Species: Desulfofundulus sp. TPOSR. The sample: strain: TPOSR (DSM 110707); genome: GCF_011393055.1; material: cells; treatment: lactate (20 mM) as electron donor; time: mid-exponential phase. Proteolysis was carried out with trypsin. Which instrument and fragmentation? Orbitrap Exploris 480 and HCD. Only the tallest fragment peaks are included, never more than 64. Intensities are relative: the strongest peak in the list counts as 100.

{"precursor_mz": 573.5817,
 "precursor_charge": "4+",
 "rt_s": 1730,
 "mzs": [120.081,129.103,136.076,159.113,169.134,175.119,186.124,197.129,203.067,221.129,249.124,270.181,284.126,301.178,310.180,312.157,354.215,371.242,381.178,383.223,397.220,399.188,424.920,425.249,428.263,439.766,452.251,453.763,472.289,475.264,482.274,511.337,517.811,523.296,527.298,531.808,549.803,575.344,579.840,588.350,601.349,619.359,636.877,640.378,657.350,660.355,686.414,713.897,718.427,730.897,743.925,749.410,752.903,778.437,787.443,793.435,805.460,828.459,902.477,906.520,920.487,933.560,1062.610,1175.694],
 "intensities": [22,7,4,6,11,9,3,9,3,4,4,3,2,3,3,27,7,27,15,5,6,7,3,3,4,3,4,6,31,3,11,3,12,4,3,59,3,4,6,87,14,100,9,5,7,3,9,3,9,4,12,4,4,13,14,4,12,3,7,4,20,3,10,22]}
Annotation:
619.359  y5+
588.350  b11++
531.808  b10++
472.289  y4+
371.242  b3+
312.157  int(PVD)
120.081  Imm-F
1175.694  b11+
920.487  y8+
787.443  b15++
601.349  y5-H2O+
778.437  b15-H2O++
743.925  b14++
805.460  y7+
169.134  int(PV-CO)
482.274  b9++
1062.610  b10+
197.129  int(PV)
175.119  y1+
718.427  y6+
636.877  b12++
686.414  b13++
902.477  y8-H2O+
354.215  b3-NH3+
399.188  int(PVDS)
453.763  b8++
579.840  b11-NH3++
397.220  b7++
221.129  int(FT-CO)
249.124  int(FT)
428.263  b4+
523.296  b10-NH3++
793.435  b7+
906.520  b8+
549.803  y10-H2O++
186.124  b3++
270.181  int(IGV)
424.920  b12+++
301.178  y5-H2O++
203.067  int(DS)
828.459  b16-NH3++
310.180  y5++
Rank 1: NKKGDHIIGVIPVDSVFTPVR
Assignment confidence: very strong, 99%
Theoretical neutral mass: 2290.2798 Da; Precursor mass error: +7.8 ppm; Matched intensity: 85%; Backbone bonds with an ion: 14 of 20; Residues the ladder does not order: N1-K3, D5-I7, T18-V20